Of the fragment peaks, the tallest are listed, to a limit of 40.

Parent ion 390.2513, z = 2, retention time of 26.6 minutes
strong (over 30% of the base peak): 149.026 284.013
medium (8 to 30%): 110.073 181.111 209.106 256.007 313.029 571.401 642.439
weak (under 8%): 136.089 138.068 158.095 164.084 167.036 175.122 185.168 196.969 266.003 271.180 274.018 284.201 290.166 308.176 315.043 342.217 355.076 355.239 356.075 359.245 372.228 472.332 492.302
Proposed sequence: HAVIALR
Confidence in the match: 0.99
Modifications: none
Intensity explained: 40%
Bonds covered: 6 of 6
Protein match: ATP-sensitive inward rectifier potassium channel 11 (KCNJ11, Q14654)
Residues: 186-192
Taxon: Homo sapiens
Observed mass: 778.488 Da
Residues the ladder does not order: none
Fragment ions: 175.122 y1 | 359.245 y3 | 472.332 y4 | 571.401 y5 | 642.439 y6 | 209.106 b2 | 308.176 b3 | 492.302 b5 | 158.095 y1-NH3 | 271.180 y2-NH3 | 342.217 y3-NH3 | 290.166 b3-H2O | 181.111 a2 | 284.201 int. AVI | 355.239 int. AVIA | 110.073 imm. H

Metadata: Sample from Homo sapiens. Proteins were cut into peptides with trypsin. Frag. method: HCD.